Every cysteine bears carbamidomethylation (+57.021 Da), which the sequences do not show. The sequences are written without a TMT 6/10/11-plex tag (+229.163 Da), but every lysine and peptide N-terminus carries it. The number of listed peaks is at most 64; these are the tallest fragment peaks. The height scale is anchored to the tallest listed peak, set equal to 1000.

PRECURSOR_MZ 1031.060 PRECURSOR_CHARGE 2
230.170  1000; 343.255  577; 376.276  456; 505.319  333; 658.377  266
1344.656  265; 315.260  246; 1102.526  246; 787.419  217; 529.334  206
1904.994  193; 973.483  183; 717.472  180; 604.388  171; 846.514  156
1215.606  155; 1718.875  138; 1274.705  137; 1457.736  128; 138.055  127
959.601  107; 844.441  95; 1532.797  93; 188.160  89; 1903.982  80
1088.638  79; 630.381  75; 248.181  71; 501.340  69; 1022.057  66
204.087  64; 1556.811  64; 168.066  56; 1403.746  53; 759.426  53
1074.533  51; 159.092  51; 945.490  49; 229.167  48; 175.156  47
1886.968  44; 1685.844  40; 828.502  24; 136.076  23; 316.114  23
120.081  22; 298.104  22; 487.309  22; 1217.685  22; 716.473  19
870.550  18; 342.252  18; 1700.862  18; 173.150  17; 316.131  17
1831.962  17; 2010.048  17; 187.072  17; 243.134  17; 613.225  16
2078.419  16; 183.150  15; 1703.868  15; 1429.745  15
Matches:
* LWEEGEELELVEK	near certain
PTMs: only the fixed ones | Calculated monoisotopic mass: 2060.1083 Da | Matched intensity: 86% | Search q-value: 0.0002 | Protein: Urokinase plasminogen activator surface receptor (PLAUR, Q03405) | Organism: Homo sapiens | Precursor neutral mass: 2060.105 Da | Order not shown by the fragments: none
Fragment annotation: 376.276 [y1+], 505.319 [y2+], 604.388 [y3+], 717.472 [y4+], 846.514 [y5+], 959.601 [y6+], 1088.638 [y7+], 1217.685 [y8+], 1274.705 [y9+], 1403.746 [y10+], 1532.797 [y11+], 1718.875 [y12+], 343.255 [b1+], 529.334 [b2+], 658.377 [b3+], 787.419 [b4+], 844.441 [b5+], 973.483 [b6+], 1102.526 [b7+], 1215.606 [b8+], 1344.656 [b9+], 1457.736 [b10+], 1556.811 [b11+], 1685.844 [b12+], 487.309 [y2-H2O+], 828.502 [y5-H2O+], 1700.862 [y12-H2O+], 315.260 [a1+], 501.340 [a2+], 630.381 [a3+], 759.426 [a4+], 945.490 [a6+], 1074.533 [a7+], 1429.745 [a10+], 1022.057 [precursor-H2O++], 187.072 [internal EG], 243.134 [internal EL], 298.104 [internal EEG-H2O], 316.114 [internal EEG], 316.131 [internal WE], 159.092 [Imm-W], 230.170 [tag ion]

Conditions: Material from Homo sapiens was analysed. Conditions of this sample: material: lung tissue; clinical group: never-smoker lung adenocarcinoma without EGFR or ALK alteration; extract: tryptic peptides, high-pH reversed-phase fraction, global proteome; fraction: 24. The peptides come from proteins digested with trypsin. Spectra were recorded on Q Exactive using HCD fragmentation.